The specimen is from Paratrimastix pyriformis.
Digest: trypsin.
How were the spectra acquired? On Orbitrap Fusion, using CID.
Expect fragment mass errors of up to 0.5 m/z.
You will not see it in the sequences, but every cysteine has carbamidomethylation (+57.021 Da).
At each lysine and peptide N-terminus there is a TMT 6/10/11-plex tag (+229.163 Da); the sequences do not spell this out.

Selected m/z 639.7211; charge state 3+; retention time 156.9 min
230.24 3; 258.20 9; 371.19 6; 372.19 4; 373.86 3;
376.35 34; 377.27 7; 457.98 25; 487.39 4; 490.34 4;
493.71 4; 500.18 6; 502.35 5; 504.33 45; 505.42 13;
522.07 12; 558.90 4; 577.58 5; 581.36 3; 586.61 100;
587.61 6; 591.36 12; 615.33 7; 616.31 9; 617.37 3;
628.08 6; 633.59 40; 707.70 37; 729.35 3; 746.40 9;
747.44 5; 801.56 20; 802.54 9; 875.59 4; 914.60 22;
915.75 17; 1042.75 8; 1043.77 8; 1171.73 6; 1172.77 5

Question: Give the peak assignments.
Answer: 376.35 y1 +K; 504.33 y2 +Q; 746.40 y4 +LE; 373.86 y4++; 875.59 y5 +E; 502.35 y6++ +Q; 558.90 y7++ +L; 490.34 b2 +IF; 591.36 b3 +T; 801.56 b5 +PL; 914.60 b6 +L; 457.98 b6++; 1042.75 b7 +Q; 522.07 b7++; 1171.73 b8 +E; 586.61 b8++; 707.70 b10++ +LE; 487.39 y2-NH3; 616.31 y3-NH3; 577.58 b8-H2O++; 377.27 y1 iso1; 505.42 y2 iso1; 617.37 y3-NH3 iso1; 747.44 y4 iso1; 802.54 b5 iso1; 1172.77 b8 iso1

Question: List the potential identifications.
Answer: IFTPLLQELEQK [99%]

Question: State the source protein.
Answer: Glucose-6-phosphate 1-dehydrogenase (PAPYR_3263, A0ABQ8UN60), residues 1022 to 1033.

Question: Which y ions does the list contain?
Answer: y1, y2, y4, y5, y6 and y7.

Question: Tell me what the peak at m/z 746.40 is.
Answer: m/z 746.40, ion y4, the last 4 residues (LEQK), charge 1+.